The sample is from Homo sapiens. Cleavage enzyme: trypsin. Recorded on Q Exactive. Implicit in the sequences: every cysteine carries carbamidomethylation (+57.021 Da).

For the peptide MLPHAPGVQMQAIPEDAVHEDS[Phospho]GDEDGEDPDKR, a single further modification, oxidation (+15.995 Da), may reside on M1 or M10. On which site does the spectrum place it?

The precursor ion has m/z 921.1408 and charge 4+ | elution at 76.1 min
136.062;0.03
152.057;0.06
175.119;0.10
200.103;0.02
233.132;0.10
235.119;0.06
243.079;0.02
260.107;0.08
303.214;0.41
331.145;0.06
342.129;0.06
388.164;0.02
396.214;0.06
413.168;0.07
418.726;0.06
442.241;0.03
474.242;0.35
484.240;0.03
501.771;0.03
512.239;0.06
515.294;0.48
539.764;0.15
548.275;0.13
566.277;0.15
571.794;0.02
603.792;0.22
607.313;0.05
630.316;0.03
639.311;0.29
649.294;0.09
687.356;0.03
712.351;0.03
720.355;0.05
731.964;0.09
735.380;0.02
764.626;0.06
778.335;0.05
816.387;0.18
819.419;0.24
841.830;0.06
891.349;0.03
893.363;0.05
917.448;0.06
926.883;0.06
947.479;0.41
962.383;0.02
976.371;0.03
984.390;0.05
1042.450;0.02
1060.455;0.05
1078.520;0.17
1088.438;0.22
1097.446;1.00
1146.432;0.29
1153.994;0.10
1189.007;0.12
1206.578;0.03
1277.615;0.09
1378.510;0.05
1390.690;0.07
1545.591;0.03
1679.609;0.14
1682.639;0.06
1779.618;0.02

M1, not M10, is consistent with b9(2+) at 474.242, b8 at 819.419 and b9 at 947.479. The location is M1: M[Oxidation]LPHAPGVQMQAIPEDAVHEDS[Phospho]GDEDGEDPDKR.

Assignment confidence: 0.99
Explained peaks: 175.119 is y1; 200.103 is internal QA; 233.132 is a2; 235.119 is internal PH; 260.107 is internal QM; 303.214 is y2; 331.145 is internal MQA; 342.129 is internal PED; 388.164 is internal QMQ; 413.168 is internal PEDA; 474.242 is b9(2+); 512.239 is internal PEDAV; 515.294 is y4; 539.764 is b10(2+); 566.277 is b5; 603.792 is b11(2+); 630.316 is y5; 639.311 is b12(2+); 649.294 is internal PEDAVH; 720.355 is b7; 735.380 is b14-H2O(2+); 764.626 is y20(3+); 816.387 is y7; 819.419 is b8; 841.830 is y15-H3PO4(2+); 926.883 is y17-H3PO4(2+); 947.479 is b9; 984.390 is y18-H3PO4(2+); 1042.450 is y9-H2O; 1060.455 is y9; 1078.520 is b10; 1097.446 is y20-H3PO4(2+); 1146.432 is y20(2+); 1153.994 is y21-H3PO4(2+); 1206.578 is b11; 1277.615 is b12; 1390.690 is b13; 1545.591 is y14-H3PO4